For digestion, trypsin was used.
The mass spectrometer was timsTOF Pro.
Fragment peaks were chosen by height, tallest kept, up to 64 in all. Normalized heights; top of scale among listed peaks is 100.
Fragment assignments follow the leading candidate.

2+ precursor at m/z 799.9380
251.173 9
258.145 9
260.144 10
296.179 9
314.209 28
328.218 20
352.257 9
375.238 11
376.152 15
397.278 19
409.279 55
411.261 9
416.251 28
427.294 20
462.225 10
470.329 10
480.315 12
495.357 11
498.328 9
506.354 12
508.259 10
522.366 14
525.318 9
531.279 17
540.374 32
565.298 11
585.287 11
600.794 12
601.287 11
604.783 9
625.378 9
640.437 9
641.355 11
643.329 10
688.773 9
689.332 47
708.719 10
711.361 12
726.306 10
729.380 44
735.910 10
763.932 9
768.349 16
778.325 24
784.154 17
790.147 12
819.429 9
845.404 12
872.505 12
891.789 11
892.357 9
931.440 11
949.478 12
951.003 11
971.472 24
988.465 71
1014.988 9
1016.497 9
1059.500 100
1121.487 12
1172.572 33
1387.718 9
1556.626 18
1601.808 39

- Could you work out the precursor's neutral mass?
  It is 1597.861 Da, since (m/z − 1.00728) × 2 gives that value.

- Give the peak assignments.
  1059.50  y11
988.47  y10
409.28  b4-H2O
729.38  y7
1172.57  y12
540.37  b5
314.21  b3
416.25  y4
427.29  b4
531.28  y5
522.37  b5-H2O
711.36  y7-H2O
931.44  y9
643.33  y13++

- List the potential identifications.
  - VLTIIAGSDPTDPATK: 99%